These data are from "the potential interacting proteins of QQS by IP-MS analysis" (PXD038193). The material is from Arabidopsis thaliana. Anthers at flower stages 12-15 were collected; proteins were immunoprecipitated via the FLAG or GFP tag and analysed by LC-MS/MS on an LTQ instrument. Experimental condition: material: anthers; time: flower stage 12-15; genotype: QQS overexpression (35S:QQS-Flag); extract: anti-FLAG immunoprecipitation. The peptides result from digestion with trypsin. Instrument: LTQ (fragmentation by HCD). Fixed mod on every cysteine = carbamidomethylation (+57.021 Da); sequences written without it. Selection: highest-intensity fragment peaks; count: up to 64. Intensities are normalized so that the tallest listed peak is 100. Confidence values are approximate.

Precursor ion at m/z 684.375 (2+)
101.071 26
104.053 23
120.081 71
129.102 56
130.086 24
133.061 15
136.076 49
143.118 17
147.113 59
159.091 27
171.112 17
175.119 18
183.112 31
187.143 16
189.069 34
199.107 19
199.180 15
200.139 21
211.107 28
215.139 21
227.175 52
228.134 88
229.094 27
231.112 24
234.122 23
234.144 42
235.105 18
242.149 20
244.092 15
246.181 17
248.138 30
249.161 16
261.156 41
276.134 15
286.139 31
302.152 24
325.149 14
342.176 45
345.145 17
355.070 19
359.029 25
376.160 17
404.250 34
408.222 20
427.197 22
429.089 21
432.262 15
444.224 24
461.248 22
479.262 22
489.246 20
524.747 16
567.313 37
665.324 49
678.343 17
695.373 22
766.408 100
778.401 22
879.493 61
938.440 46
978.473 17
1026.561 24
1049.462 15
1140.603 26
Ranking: {"LNNFLAQYGISK": "90%"}
Modifications: none
Formula: C63H98N16O18
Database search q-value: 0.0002
Protein: ADP-ribosylation factor GTPase-activating protein AGD7 (AGD7, O80925)
Observed mass: 1366.735 Da
Fragment annotation: 147.113 (y1), 234.144 (y2), 404.250 (y4), 567.313 (y5), 695.373 (y6), 766.408 (y7), 879.493 (y8), 1026.561 (y9), 1140.603 (y10), 228.134 (b2), 342.176 (b3), 489.246 (b4), 129.102 (y1-H2O), 130.086 (y1-NH3), 678.343 (y6-NH3), 211.107 (b2-NH3), 325.149 (b3-NH3), 200.139 (a2), 461.248 (a4), 143.118 (internal GI-CO), 171.112 (internal GI), 229.094 (internal NN), 376.160 (internal NNF), 101.071 (imm Q), 120.081 (imm F), 136.076 (imm Y)